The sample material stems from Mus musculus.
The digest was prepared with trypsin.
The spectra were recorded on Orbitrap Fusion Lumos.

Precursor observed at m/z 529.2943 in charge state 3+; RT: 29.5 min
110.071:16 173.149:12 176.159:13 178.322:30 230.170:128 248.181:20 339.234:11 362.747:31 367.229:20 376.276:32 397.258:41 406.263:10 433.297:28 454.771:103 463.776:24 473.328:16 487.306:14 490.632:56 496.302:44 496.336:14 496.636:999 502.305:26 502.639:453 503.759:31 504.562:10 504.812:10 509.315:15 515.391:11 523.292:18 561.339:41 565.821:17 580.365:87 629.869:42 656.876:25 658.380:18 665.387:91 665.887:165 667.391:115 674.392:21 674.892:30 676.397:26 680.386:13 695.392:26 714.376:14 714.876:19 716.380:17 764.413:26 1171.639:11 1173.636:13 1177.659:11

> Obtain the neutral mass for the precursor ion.
The value is 1584.861 Da, the product of (m/z − 1.00728) and 3.

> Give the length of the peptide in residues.
Residue count: 7.

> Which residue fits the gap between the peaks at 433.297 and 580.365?
A residue mass of 147.068, that of phenylalanine (F), matches the observed gap of 147.068.

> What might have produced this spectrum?
(tmt)-HK(tmt)S(ph)DFGK(tmt) (firm, 99%)

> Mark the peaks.
precursor-H3PO4+++ 496.64 | cleaved tag 230.17 | b4-H3PO4++ 454.77 | y3 580.37 | y6-H3PO4++ 561.34 | b3-H3PO4++ 397.26 | y1 376.28 | b2++ 362.75 | b4++ 503.76 | y2 433.30 | y5-H3PO4 764.41 | y4 695.39 | b1 367.23 | precursor-H2O+++ 523.29 | H immonium 110.07 | a1 339.23